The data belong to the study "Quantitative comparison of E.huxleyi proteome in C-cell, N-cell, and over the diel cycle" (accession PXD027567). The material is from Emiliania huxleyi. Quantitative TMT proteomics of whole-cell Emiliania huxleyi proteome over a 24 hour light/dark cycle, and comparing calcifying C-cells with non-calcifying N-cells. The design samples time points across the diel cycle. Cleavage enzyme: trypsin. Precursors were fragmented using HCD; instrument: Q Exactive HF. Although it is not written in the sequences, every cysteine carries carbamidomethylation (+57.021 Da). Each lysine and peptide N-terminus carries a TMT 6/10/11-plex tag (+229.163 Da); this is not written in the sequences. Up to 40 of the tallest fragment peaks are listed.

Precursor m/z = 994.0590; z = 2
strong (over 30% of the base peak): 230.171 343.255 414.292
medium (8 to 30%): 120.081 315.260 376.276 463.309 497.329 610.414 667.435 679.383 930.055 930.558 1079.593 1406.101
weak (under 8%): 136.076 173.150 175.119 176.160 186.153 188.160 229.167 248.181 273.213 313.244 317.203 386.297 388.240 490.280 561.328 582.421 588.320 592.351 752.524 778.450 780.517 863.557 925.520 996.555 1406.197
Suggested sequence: LAM[+15.9949]LGIM[+15.9949]AFVSESK
Assignment confidence: 0.99
Mods: oxidation on M3 and oxidation on M7; Matched intensity: 76%; Source protein: Light harvesting protein (Lhcf24, R1DAV6); Position in protein: 214-227; Protein's organism: Emiliania huxleyi; Order not fixed by the main ion series: L4-M7
Matched peaks: {"120.081": "immonium F", "230.171": "intact tag", "315.260": "a1", "343.255": "b1", "376.276": "y1", "386.297": "a2", "414.292": "b2", "463.309": "y2", "497.329": "b3-CH4SO", "561.328": "b3", "592.351": "y3", "610.414": "b4-CH4SO", "667.435": "b5-CH4SO", "679.383": "y4", "778.450": "y5", "780.517": "b6-CH4SO", "925.520": "y6", "996.555": "y7", "1079.593": "y8-CH4SO"}